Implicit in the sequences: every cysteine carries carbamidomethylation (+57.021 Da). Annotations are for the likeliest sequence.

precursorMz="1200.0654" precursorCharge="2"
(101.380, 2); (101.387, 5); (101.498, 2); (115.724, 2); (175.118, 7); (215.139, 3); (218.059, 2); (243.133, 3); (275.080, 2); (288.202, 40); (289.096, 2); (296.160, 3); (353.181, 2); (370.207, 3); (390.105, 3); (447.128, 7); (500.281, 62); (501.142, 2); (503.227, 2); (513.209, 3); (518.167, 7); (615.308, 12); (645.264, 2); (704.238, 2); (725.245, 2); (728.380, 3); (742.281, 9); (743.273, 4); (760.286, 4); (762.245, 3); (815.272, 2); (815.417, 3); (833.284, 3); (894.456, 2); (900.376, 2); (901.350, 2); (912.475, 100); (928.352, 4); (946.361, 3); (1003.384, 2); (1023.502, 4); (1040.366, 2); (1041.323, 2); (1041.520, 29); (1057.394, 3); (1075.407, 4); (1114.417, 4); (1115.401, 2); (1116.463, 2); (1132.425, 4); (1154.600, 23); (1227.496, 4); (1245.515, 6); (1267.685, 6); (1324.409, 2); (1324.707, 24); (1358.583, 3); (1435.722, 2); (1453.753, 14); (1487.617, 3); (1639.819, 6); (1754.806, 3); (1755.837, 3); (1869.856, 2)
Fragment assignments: 175.118 -> y1 +R | 288.202 -> y2 +L | 500.281 -> y4 +PD | 615.308 -> y5 +D | 815.417 -> y7 +SL | 912.475 -> y8 +P | 1041.520 -> y9 +E | 1154.600 -> y10 +L | 1267.685 -> y11 +L | 1324.707 -> y12 +G | 1453.753 -> y13 +E | 1639.819 -> y14 +W | 243.133 -> b2 +EL | 645.264 -> b6 | 760.286 -> b7 +D | 946.361 -> b8 +W | 1075.407 -> b9 +E | 1132.425 -> b10 +G | 1245.515 -> b11 +L | 894.456 -> y8-H2O | 1023.502 -> y9-H2O | 296.160 -> b3-H2O | 353.181 -> b4-H2O | 513.209 -> b5-H2O | 742.281 -> b7-H2O | 928.352 -> b8-H2O | 1057.394 -> b9-H2O | 1114.417 -> b10-H2O | 1115.401 -> b10-NH3 | 1227.496 -> b11-H2O | 215.139 -> a2 | 218.059 -> GC internal | 275.080 -> CN internal | 289.096 -> AGC internal | 390.105 -> CND internal | 447.128 -> GCND internal
Proposed peptide: ELAGCNDWEGLLEPSLDPDLR
Estimated confidence: 0.99
PTMs: only the fixed ones | Calculated mass: 2398.1111 Da | Explained intensity: 85% | Bond coverage: 14 of 20 | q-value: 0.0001 | Order not shown by the fragments: E1-L2, A3-N6, S15-L16, P18-D19

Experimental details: The sample analysed here came from Marchantia polymorpha. Experimental condition: run type: fraction series; material: thallus with rhizoids; pooled conditions: Tak-1, Tak-2, Mpfer-1, Mpmri-1; extract: strong cation exchange fractionation; fraction: SCX fraction 6. Digestion was done with trypsin. The peptide ions were fragmented by HCD; the mass spectrometer was Q Exactive Plus.